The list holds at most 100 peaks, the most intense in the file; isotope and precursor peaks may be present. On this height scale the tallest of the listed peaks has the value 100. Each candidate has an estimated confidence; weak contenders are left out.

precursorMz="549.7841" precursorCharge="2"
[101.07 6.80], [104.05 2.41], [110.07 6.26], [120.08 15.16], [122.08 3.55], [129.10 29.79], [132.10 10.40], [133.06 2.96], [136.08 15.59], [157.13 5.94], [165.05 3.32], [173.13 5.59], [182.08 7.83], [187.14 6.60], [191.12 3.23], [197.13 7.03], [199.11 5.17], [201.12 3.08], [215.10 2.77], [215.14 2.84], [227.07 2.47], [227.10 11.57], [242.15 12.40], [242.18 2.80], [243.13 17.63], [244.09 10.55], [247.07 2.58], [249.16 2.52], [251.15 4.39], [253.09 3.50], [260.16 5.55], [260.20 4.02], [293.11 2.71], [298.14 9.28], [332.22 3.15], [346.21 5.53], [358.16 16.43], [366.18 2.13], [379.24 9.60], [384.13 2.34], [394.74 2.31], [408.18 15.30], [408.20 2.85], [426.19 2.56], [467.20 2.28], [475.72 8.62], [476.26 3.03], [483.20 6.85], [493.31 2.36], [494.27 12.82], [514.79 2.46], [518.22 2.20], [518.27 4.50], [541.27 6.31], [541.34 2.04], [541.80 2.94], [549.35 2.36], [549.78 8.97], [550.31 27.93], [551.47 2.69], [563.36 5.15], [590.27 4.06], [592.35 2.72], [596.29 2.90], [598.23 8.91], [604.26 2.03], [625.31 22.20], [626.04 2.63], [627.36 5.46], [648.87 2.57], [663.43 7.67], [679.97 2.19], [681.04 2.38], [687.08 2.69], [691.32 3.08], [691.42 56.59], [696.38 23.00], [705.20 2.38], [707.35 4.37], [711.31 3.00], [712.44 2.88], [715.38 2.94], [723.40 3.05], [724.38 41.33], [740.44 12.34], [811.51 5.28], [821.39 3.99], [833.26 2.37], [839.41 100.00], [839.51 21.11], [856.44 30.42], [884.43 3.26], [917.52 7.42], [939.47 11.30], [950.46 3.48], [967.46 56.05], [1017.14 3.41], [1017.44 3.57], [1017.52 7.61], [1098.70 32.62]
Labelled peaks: imm(Q) = 101.07 | imm(M) = 104.05 | imm(H) = 110.07 | y(1) = 132.10 | y(2)-H2O = 242.15 | b(2) = 242.18 | y(2)-NH3 = 243.13 | y(2) = 260.16 | y(3)-NH3 = 358.16 | int LHD = 366.18 | b(3) = 379.24 | int HDM = 384.13 | b(8)-NH3^2+ = 475.72 | b(4)-H2O = 476.26 | int HDMV = 483.20 | b(4) = 494.27 | prec-NH3^2+ = 541.27 | prec^2+ = 549.78 | b(5) = 625.31 | a(6) = 696.38 | b(6)-NH3 = 707.35 | b(6) = 724.38 | b(7)-H2O = 821.39 | b(7) = 839.41 | a(8) = 939.47 | b(8) = 967.46
First choice: KLHDMVDQL (confident)
PTMs: none | Molecular formula: C47H79N13O15S | Intensity explained: 44% | Precursor neutral mass: 1097.554 Da | Order not fixed by the main ion series: K1-L2
Further peaks fit a co-eluting peptide: VPRPLQPEY, charge 2, m/z 549.80; its peaks: y(1) = 182.08 | b(2) = 197.13 | y(3) = 408.18 | b(5) = 563.36 | b(6) = 691.42 | b(8) = 917.52

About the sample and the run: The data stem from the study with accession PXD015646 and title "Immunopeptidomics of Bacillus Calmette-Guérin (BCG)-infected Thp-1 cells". Conditions of this sample: organism: Homo sapiens infected with Mycobacterium bovis BCG; strain: THP-1; material: macrophage-like cells (PMA-differentiated); treatment: infection with BCG-GFP; extract: HLA class I-bound peptides (W6/32 immunoprecipitation); fraction: pooled odd HPLC fractions. Keep in mind that nobody digested this sample with a protease before measuring it. Run on Orbitrap Fusion Lumos.